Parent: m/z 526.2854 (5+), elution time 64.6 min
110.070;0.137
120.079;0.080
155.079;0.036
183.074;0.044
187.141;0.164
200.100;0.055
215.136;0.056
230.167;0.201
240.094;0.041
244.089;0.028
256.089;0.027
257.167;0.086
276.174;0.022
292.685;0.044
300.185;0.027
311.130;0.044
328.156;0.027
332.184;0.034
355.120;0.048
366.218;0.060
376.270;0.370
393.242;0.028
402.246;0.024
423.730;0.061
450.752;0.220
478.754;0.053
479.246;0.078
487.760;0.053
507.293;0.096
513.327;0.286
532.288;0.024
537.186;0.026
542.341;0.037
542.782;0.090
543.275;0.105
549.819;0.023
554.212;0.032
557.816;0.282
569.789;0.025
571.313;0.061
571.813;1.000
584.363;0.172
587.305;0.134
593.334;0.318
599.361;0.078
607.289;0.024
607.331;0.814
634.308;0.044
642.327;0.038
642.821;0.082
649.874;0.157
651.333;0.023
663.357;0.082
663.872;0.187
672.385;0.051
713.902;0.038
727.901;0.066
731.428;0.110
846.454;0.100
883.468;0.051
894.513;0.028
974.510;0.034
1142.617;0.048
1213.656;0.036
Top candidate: [+229.1629]-AQLSRDLEALQAQQDFAHK[+229.1629] (99%)
Modified residues: a TMT 6/10/11-plex tag on the N-terminus and a TMT 6/10/11-plex tag on K19
Molecular formula: C109[13C]8H189N31[15N]2O35
Monoisotopic mass: 2626.4233 Da
Explained intensity: 73%
Cleavages seen: 14 of 18
Organism: Mus musculus
Neutral mass: 2626.391 Da
Residues whose order the peaks leave open: A1-L3, S4-R5, A12-Q13
Peak annotations: 571.813: b8++, 607.331: b9++, 376.270: y1, 513.327: y2, 450.752: b6++, 230.167: cleaved tag, 663.872: b10++, 584.363: y3, 110.070: imm H, 587.305: y8++, 731.428: y4, 543.275: y7-NH3++, 846.454: y5, 507.293: b7++, 542.782: y7-H2O++, 257.167: y2++, 642.821: y9-NH3++, 120.079: imm F, 479.246: y6-NH3++, 727.901: b11++, 423.730: y5++, 366.218: y4++, 200.100: internal-QA, 478.754: y6-H2O++, 487.760: y6++, 883.468: b6-NH3, 1142.617: b8, 292.685: y3++, 642.327: y9-H2O++, 542.341: b3, 1213.656: b9, 974.510: y6, 244.089: internal-QD, 393.242: b5++, 328.156: internal-QAQ, 651.333: y9++

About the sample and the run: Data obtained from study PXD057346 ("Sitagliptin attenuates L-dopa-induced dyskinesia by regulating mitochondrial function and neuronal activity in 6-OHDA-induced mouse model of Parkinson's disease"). The sample analysed here came from Mus musculus. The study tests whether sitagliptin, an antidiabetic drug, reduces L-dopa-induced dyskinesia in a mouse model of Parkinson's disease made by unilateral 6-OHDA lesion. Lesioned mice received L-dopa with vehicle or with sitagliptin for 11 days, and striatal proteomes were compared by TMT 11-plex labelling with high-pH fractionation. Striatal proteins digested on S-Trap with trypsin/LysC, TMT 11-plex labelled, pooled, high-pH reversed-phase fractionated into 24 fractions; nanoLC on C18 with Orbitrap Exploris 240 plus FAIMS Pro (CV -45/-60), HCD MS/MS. Experimental condition: run type: fraction series; material: striatum; mixed conditions: vehicle + L-dopa and sitagliptin + L-dopa; fraction: fraction 01. The sample was digested using trypsin. Spectra were recorded on Orbitrap Exploris 240 using HCD fragmentation.